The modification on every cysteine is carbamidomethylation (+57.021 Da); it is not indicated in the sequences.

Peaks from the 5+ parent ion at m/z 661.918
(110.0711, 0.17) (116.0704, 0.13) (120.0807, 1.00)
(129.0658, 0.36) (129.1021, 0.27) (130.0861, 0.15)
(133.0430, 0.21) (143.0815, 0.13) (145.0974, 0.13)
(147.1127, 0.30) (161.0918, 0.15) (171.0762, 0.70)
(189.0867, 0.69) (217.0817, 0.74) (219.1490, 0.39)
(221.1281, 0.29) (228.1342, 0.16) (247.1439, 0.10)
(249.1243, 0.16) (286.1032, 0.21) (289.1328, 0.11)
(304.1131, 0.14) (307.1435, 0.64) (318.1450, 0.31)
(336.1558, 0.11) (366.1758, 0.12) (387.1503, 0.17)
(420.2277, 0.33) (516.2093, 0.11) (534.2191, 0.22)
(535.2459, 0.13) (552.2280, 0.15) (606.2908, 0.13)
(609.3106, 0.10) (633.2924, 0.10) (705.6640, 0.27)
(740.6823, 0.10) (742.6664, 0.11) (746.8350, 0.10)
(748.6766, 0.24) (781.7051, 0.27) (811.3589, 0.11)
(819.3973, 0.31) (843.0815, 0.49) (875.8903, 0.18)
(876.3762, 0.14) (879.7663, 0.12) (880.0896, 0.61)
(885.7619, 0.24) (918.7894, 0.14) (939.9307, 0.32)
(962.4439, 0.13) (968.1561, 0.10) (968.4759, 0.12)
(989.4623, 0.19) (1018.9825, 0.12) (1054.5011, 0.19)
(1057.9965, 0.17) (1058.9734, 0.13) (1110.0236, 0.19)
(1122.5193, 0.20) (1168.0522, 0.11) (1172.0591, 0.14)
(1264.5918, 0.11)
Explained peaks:
147.1127,y(1) +K
307.1435,y(2) +C
420.2277,y(3) +I
535.2459,y(4) +D
606.2908,y(5) +A
609.3106,y(11)^2
746.8350,y(13)^2 +CD
811.3589,y(14)^2 +E
875.8903,y(15)^2 +E
939.9307,y(16)^2 +K
989.4623,y(17)^2 +V
1057.9965,y(18)^2 +H
705.6640,y(18)^3
1122.5193,y(19)^2 +E
748.6766,y(19)^3
1172.0591,y(20)^2 +V
781.7051,y(20)^3
819.3973,y(21)^3 +L
843.0815,y(22)^3 +A
885.7619,y(23)^3 +Q
918.7894,y(24)^3 +V
217.0817,b(2) +TN[Deamidated]
304.1131,b(3) +S
552.2280,b(5) +TF
129.1021,y(1)-H2O
130.0861,y(1)-NH3
289.1328,y(2)-H2O
286.1032,b(3)-H2O
387.1503,b(4)-H2O
534.2191,b(5)-H2O
633.2924,b(6)-H2O
189.0867,a(2)
219.1490,int(FV-CO)
221.1281,int(TF-CO)
228.1342,int(VQ)
247.1439,int(FV)
249.1243,int(TF)
318.1450,int(STF-H2O)
336.1558,int(STF)
366.1758,int(VEH)
110.0711,imm(H)
120.0807,imm(F)
133.0430,imm(C(cam))
Call: TN[Deamidated]STFVQALVEHVKEECDRLGPGMADICK - probable, 95%
Mods: deamidation on N2; Theoretical neutral mass: 3304.5526 Da; Bond coverage: 20 of 28; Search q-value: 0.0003; Organism: Homo sapiens

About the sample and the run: The biological material was derived from Homo sapiens. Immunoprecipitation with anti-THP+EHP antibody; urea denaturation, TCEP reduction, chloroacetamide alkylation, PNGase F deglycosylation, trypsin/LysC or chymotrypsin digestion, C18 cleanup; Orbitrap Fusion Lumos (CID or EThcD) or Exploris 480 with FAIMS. Sample details: material: urine; method: Orbitrap Exploris 480, FAIMS 3 compensation voltages, 180 min gradient. Proteolytic enzyme: trypsin. Spectra were acquired by HCD fragmentation.